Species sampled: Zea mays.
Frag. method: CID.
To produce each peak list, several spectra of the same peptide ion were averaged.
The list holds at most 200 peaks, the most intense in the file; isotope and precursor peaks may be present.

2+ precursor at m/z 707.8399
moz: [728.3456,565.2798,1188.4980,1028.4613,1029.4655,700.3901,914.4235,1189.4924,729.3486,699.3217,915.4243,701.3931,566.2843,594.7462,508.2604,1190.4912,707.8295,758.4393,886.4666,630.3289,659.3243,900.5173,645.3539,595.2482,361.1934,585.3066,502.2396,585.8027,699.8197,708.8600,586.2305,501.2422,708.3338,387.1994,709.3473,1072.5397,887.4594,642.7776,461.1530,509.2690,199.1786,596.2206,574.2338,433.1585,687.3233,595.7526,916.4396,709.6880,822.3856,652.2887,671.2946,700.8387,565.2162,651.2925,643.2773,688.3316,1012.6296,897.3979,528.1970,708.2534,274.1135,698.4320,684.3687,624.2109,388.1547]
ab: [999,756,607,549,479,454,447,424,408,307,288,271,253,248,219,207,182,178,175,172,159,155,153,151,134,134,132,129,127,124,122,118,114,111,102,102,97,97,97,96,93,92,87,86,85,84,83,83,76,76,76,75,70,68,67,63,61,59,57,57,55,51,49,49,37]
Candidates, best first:
* LLC[Carbamidomethyl]NWYGFWR - 99%
Mods: carbamidomethylation on C3; Formula: C69H91N17O14S; Theoretical neutral mass: 1413.6652 Da; Bonds covered: 8 of 9; Residues the ladder does not order: W9-R10
Annotated peaks: 199.1786 [a_2], 274.1135 [LC[Carbamidomethyl] internal], 361.1934 [y_2], 387.1994 [b_3], 388.1547 [LC[Carbamidomethyl]N internal], 461.1530 [C[Carbamidomethyl]NW internal], 501.2422 [b_4], 508.2604 [y_3], 509.2690 [y_3 isotope], 565.2798 [y_4], 566.2843 [y_4 isotope], 574.2338 [LC[Carbamidomethyl]NW internal], 586.2305 [y_8-NH3(2+)], 594.7462 [y_8(2+)], 595.2482 [y_8(2+) isotope], 595.7526 [y_8(2+) 2nd isotope], 624.2109 [C[Carbamidomethyl]NWY internal], 642.7776 [y_9-NH3(2+)], 643.2773 [y_9-NH3(2+) isotope], 651.2925 [y_9(2+)], 659.3243 [a_5], 687.3233 [b_5], 688.3316 [b_5 isotope], 699.3217 [p-NH3(2+)], 699.8197 [p-NH3(2+) isotope], 707.8295 [p(2+)], 708.3338 [p(2+) isotope], 728.3456 [y_5], 729.3486 [y_5 isotope], 897.3979 [y_6-NH3], 914.4235 [y_6], 915.4243 [y_6 isotope], 916.4396 [y_6 2nd isotope], 1028.4613 [y_7], 1029.4655 [y_7 isotope], 1188.4980 [y_8], 1189.4924 [y_8 isotope], 1190.4912 [y_8 2nd isotope]